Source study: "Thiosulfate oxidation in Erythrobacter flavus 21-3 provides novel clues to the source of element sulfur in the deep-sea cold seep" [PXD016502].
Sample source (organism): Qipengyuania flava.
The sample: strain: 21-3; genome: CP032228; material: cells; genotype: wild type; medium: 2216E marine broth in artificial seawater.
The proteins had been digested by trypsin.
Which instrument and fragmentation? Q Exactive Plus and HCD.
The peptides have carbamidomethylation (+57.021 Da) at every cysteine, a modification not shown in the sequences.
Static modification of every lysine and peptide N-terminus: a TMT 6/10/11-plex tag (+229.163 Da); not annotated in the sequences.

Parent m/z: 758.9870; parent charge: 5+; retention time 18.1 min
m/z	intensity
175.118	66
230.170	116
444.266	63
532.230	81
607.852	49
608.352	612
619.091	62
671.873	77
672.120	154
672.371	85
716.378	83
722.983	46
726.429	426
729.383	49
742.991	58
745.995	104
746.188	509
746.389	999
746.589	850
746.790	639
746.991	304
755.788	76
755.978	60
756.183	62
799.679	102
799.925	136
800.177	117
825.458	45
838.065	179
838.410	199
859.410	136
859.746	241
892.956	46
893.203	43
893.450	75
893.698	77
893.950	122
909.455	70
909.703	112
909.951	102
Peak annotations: 175.12 is y1, 838.41 is y12++, 859.41 is y20+++, 444.27 is b2, 608.35 is b7++, 532.23 is y4-CH4SO, 799.93 is b10-NH3++, 746.19 is precursor-CH4SO^5, 230.17 is cleaved tag, 746.39 is precursor-CH4SO^5 iso1, 746.59 is precursor-CH4SO^5 iso2, 746.79 is precursor-CH4SO^5 iso3, 859.75 is y20+++ iso1
Putative peptide: VDKGLEDERDGAQLMKPNPGLEDM[+15.9949]CNR
Probability correct: 50%
Other contenders: VDKGLEDERDGAQLM[+15.9949]KPNPGLEDMCNR - 10%
Precursor neutral mass: 3789.899 Da